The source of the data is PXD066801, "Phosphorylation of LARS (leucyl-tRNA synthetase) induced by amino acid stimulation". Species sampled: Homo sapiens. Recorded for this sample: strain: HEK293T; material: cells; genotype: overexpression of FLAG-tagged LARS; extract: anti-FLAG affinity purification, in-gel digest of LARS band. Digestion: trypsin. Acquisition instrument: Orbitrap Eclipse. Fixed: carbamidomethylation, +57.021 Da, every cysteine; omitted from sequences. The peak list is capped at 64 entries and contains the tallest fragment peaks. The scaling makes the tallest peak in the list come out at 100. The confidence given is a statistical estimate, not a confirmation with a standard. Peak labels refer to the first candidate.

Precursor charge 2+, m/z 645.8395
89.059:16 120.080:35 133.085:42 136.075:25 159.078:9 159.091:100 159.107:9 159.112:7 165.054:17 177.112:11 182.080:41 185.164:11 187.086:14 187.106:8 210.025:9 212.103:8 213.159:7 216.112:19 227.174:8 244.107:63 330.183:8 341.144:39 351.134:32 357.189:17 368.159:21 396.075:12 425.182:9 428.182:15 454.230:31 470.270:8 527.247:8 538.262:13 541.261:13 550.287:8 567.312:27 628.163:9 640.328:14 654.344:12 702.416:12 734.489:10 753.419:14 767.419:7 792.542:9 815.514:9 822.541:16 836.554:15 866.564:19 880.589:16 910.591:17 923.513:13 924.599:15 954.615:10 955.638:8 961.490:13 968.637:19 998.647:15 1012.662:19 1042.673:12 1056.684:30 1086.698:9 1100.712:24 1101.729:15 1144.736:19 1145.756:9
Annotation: immonium Y (136.075) | immonium W (159.091) | a2+ (159.112) | y1+ (182.080) | b2+ (187.106) | internal PNE (341.144) | internal LGW (357.189) | y2+ (368.159) | y3+ (425.182) | internal PNEL (454.230) | b5+ (527.247) | y4+ (538.262) | internal PNELI (567.312) | b6+ (640.328) | b7+ (753.419) | b9+ (923.513)
Shortlist:
1. VSPNELILGWY - secure, 99%
Modified residues: none | Mass error: -0.9 ppm | Bonds covered: 7 of 10 | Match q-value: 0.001 | Protein: Eukaryotic translation initiation factor 3 subunit F (EIF3F, O00303) | Protein positions: 163-173 | Cleavage: one end was not made by the enzyme | Order not fixed by the main ion series: V1-S2, P3-E5